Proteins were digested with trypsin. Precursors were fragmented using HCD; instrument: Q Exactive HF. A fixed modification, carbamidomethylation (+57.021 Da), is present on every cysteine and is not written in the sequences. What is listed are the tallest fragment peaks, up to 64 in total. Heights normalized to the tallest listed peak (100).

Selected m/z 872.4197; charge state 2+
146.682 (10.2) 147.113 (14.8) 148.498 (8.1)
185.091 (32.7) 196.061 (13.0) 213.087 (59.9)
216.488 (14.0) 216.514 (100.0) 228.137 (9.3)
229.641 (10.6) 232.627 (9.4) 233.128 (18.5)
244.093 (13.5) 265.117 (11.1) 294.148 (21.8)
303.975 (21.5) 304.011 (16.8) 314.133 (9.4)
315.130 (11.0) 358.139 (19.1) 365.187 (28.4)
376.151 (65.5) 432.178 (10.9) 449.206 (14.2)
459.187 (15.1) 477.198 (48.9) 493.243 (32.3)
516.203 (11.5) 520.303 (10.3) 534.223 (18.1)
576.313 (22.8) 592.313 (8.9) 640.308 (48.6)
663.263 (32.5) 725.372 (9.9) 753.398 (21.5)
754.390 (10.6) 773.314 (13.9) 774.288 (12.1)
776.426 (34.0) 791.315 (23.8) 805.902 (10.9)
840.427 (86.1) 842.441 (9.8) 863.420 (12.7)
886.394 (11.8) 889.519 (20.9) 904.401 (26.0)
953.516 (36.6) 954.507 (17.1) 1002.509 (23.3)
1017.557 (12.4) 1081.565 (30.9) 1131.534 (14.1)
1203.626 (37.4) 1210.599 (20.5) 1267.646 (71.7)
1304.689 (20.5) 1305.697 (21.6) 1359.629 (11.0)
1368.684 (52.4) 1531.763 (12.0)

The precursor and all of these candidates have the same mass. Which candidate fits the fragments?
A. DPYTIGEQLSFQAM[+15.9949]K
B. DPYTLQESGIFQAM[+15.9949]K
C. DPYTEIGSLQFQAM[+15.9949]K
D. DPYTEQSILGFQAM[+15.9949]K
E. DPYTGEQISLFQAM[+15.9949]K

Option E: DPYTGEQISLFQAM[+15.9949]K. Counting the matched b and y ions gives 13 for A, 12 for B, 11 for C, 11 for D and 20 for E.

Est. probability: 99%
What each peak is:
  147.113 y1
  185.091 a2
  213.087 b2
  265.117 YT internal
  294.148 y2
  315.130 GEQ internal
  358.139 b3-H2O
  365.187 y3
  376.151 b3
  449.206 a4
  459.187 b4-H2O
  477.198 b4
  493.243 y4
  516.203 b5-H2O
  534.223 b5
  576.313 y5-CH4SO
  640.308 y5
  663.263 b6
  753.398 y6
  773.314 b7-H2O
  774.288 b7-NH3
  776.426 y7-CH4SO
  791.315 b7
  805.902 y14-H2O++
  840.427 y7
  863.420 parent-H2O++
  886.394 b8-H2O
  889.519 y8-CH4SO
  904.401 b8
  953.516 y8
  1081.565 y9
  1210.599 y10
  1267.646 y11
  1304.689 y12-CH4SO
  1305.697 y12-CH4SO M+1
  1368.684 y12
  1531.763 y13